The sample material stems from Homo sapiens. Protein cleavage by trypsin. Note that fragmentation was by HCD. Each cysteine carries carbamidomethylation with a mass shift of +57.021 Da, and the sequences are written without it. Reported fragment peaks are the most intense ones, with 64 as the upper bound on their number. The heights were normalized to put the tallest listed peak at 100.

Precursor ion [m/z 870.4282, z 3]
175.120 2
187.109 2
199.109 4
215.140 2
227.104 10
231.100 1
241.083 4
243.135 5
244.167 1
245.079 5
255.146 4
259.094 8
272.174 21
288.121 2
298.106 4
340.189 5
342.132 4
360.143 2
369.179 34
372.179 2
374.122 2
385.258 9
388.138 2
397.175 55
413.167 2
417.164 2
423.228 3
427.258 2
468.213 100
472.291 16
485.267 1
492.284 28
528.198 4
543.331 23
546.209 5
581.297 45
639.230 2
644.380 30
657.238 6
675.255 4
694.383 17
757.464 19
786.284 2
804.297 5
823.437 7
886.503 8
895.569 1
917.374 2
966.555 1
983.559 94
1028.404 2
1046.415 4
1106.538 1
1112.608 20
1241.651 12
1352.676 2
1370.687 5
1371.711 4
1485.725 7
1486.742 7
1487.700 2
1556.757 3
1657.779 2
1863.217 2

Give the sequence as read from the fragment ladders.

The neutral mass calculated from the precursor m/z 870.4282 and charge 3+ is 2608.263 Da.

y series read C-terminus first; origin at water plus a proton (19.018):
y1 175.120: +156.102 = R
y2 272.174: +97.054 = P
y3 385.258: +113.084 = L/I
y4 472.291: +87.033 = S
y5 543.331: +71.040 = A
y6 644.380: +101.049 = T
y7 757.464: +113.084 = L/I
y8 886.503: +129.039 = E
y9 983.559: +97.056 = P
y10 1112.608: +129.049 = E
y11 1241.651: +129.043 = E
y12 1370.687: +129.036 = E
y13 1485.725: +115.038 = D
y14 1556.757: +71.032 = A
Intact peptide (MH+) less the final y ion: 1052.51 = a stretch of undetermined residues

The b-ion series, read from the N-terminus, with a start of 1.007 (one proton):
b(n) 298.106: +297.099 = a gap that may be C(+57.02) + H (this step gives no order)
b(n) 397.175: +99.069 = V
b(n) 468.213: +71.038 = A
b(n) 581.297: +113.084 = L/I
b(n) 694.383: +113.086 = L/I

b 694.383 plus y 1556.757 differs from the neutral mass plus two protons by 359.14 = a stretch of undetermined residues

Combined: <gap 297.099>VALL<gap 359.14>ADEEEPELTASLPR. These steps give only the mass of each gap. L is written for L/I.

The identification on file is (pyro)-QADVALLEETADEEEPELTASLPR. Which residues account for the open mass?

(pyro)-QAD weighs 297.096, for the gap of 297.099.
EET weighs 359.133, for the gap of 359.14.
The whole peptide comes to 2608.239 Da, against 2608.263 measured.

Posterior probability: 99%
Peak annotations: 175.120 y1, 272.174 y2, 385.258 y3, 472.291 y4, 543.331 y5, 644.380 y6, 757.464 y7, 886.503 y8, 983.559 y9, 492.284 y9(2+), 1112.608 y10, 1241.651 y11, 1370.687 y12, 1485.725 y13, 1556.757 y14, 298.106 b3, 397.175 b4, 468.213 b5, 581.297 b6, 694.383 b7, 255.146 y2-17, 1352.676 y12-18, 1106.538 b11-18, 369.179 a4, 199.109 int EP-28, 215.140 int LT, 227.104 int EP, 231.100 int ET, 241.083 int EE-18, 243.135 int LE, 245.079 int DE, 259.094 int EE, 288.121 int TAD, 340.189 int PEL, 342.132 int EET-18, 360.143 int EET, 372.179 int LEE, 374.122 int DEE, 388.138 int EEE, 417.164 int ETAD, 427.258 int ALLE, 485.267 int LLEE, 1486.742 y13 isotope